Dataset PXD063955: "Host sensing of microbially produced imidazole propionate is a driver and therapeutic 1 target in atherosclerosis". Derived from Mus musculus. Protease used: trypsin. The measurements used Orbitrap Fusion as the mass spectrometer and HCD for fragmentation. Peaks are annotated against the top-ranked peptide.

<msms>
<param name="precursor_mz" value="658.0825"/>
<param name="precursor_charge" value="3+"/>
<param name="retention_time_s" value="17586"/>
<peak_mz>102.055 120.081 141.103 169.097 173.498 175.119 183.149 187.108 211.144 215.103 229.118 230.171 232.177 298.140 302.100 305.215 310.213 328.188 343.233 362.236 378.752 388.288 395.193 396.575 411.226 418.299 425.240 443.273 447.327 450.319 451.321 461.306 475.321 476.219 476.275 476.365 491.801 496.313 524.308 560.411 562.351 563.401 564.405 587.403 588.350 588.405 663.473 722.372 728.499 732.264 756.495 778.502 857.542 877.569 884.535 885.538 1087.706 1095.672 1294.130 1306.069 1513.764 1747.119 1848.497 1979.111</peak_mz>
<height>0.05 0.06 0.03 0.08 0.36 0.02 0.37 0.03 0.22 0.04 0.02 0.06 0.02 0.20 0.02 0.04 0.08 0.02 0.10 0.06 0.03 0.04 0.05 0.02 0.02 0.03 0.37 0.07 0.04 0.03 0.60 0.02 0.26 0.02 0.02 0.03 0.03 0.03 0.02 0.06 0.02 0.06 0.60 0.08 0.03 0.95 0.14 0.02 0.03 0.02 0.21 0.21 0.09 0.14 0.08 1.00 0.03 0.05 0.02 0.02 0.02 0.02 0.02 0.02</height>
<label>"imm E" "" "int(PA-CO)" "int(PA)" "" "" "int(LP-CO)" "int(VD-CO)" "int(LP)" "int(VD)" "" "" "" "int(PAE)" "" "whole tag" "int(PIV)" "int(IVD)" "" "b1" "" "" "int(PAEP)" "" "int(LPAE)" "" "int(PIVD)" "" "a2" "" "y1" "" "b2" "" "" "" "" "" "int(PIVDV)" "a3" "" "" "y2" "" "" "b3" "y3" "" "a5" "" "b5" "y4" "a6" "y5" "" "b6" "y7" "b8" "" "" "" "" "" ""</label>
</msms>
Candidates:
* (tmtpro)-GLLPAEPIVDVLK(tmtpro)	confident
PTMs: a TMTpro tag on the N-terminus and a TMTpro tag on K13
Chemical formula: C80[13C]14H160N16[15N]4O24
Calculated monoisotopic mass: 1971.2265 Da
Precursor mass error: -0.4 ppm
Explained intensity: 80%
Bonds covered: 10 of 12
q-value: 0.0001
Taxon: Mus musculus
Precursor neutral mass: 1971.226 Da